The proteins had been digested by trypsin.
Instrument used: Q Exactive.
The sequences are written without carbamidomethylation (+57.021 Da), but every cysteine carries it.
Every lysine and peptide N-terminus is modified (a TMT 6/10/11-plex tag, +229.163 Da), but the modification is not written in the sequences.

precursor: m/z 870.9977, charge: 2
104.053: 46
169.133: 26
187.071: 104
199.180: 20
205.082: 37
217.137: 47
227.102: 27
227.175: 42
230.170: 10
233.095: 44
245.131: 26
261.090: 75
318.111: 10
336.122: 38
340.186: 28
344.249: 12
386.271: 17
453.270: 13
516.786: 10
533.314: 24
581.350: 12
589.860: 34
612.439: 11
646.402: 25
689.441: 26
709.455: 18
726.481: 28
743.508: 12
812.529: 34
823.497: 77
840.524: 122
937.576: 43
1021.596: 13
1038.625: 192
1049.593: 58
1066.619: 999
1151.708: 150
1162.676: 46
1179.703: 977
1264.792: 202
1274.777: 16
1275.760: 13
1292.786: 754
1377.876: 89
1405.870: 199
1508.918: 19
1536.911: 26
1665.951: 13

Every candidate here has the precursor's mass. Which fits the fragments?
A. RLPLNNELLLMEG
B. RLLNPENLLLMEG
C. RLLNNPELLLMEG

Best fit: C
b and y ion matches: 10 for A, 11 for B and 13 for C.

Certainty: very high, 99%
Peak identities:
1066.619 → b7
1179.703 → b8
1292.786 → b9
1264.792 → a9
1405.870 → b10
1038.625 → a7
1151.708 → a8
840.524 → b5
187.071 → y2-H2O
1377.876 → a10
823.497 → b5-NH3
261.090 → ME internal
1049.593 → b7-NH3
217.137 → LM-CO internal
1162.676 → b8-NH3
104.053 → immonium M
233.095 → ME-CO internal
937.576 → b6
227.175 → LL internal
336.122 → y3
205.082 → y2
812.529 → a5
726.481 → b4
340.186 → PEL internal
227.102 → PE internal
245.131 → LM internal
1536.911 → b11
199.180 → LL-CO internal
1508.918 → a11
709.455 → b4-NH3
386.271 → b1
1274.777 → b9-H2O
1275.760 → b9-NH3
1665.951 → b12
453.270 → PELL internal
581.350 → b8-H2O++
612.439 → b3
230.170 → cleaved tag
318.111 → y3-H2O